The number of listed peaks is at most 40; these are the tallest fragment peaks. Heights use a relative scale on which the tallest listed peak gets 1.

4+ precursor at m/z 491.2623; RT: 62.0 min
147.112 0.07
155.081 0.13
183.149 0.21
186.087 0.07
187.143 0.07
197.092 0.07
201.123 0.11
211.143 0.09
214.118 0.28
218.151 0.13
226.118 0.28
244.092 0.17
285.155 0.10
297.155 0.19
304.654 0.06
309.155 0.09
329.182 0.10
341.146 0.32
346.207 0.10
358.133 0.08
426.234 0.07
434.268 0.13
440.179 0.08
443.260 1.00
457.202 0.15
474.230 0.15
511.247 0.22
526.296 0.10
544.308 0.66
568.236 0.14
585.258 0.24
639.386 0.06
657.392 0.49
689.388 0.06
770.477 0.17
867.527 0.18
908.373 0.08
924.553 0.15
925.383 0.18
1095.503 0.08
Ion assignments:
mz,ion
147.112,y1+
218.151,y2+
346.207,y3+
443.260,y4+
544.308,y5+
657.392,y6+
770.477,y7+
867.527,y8+
434.268,y8++
924.553,y9+
689.388,y14++
214.118,b2+
285.155,b3+
457.202,b5+
585.258,b6+
1095.503,b12+
201.123,y2-NH3+
329.182,y3-NH3+
426.234,y4-NH3+
526.296,y5-H2O+
639.386,y6-H2O+
197.092,b2-NH3+
440.179,b5-NH3+
568.236,b6-NH3+
908.373,b10-NH3+
155.081,PG internal
183.149,PL-CO internal
186.087,NA internal
211.143,PL internal
226.118,QP internal
244.092,DQ internal
297.155,PQA internal
341.146,DQP internal
358.133,NAGD internal
511.247,PGADLG internal
Sequences that fit:
1. VNAGDQPGADLGPLITPQAK [0.99]
PTMs: none; Formula: C85H140N24O29; Calculated mass: 1961.0218 Da; Error: -0.9 ppm; Matched intensity: 92%; Bonds covered: 13 of 19; Species: Bos taurus; Neutral mass: 1961.020 Da

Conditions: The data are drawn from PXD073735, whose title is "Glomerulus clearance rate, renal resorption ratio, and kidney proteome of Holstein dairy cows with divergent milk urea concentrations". Sample: Bos taurus. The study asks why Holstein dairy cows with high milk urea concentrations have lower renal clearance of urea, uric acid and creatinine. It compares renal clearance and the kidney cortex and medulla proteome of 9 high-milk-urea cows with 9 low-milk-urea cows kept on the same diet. The sample was digested using trypsin. Acquisition was done on Q Exactive HF.